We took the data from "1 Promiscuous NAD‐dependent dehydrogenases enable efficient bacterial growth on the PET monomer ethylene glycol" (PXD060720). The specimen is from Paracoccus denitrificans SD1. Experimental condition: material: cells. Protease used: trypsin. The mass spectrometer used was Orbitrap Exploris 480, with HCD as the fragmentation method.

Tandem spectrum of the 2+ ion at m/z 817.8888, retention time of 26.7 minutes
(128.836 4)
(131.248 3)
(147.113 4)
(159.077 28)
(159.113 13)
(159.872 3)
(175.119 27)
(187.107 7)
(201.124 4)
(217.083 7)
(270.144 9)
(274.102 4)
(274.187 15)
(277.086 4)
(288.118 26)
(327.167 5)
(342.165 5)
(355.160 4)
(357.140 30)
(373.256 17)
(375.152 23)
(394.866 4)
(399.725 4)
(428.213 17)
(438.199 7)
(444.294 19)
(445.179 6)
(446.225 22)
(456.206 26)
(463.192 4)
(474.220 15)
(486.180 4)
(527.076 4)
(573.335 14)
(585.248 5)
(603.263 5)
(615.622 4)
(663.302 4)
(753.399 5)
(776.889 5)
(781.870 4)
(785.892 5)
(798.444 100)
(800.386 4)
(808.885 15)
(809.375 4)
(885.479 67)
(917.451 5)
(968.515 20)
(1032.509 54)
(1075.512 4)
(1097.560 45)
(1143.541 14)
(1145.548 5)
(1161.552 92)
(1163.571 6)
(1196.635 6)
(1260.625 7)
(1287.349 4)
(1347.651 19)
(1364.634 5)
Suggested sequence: TGESVEM(+15.99)SPQEAVVR
How sure: 99%
Mods: oxidation on M7; Precursor mass error: +0.8 ppm; Matched intensity: 86%; Bond coverage: 12 of 14; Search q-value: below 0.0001; Source protein: Proline--tRNA ligase (proS, A1B1L0); Neutral mass: 1633.763 Da; Order taken from the database: T1-G2, P9-Q10
What each peak is:
m/z 175.12: y1
m/z 274.19: y2
m/z 373.26: y3
m/z 444.29: y4
m/z 573.34: y5
m/z 798.44: y7
m/z 399.73: y7^2
m/z 885.48: y8
m/z 1032.51: y9
m/z 1161.55: y10
m/z 1260.63: y11
m/z 1347.65: y12
m/z 159.08: b2
m/z 288.12: b3
m/z 375.15: b4
m/z 474.22: b5
m/z 603.26: b6
m/z 968.52: y9-CH4SO
m/z 1097.56: y10-CH4SO
m/z 1143.54: y10-H2O
m/z 357.14: b4-H2O
m/z 456.21: b5-H2O
m/z 585.25: b6-H2O
m/z 446.23: a5
m/z 785.89: prec-CH4SO^2
m/z 808.89: prec-H2O^2
m/z 809.38: prec-NH3^2
m/z 159.11: internal SV-CO
m/z 187.11: internal SV
m/z 217.08: internal ES
m/z 274.10: internal GES
m/z 277.09: internal EM(+15.99)
m/z 355.16: internal PQE
m/z 428.21: internal QEAV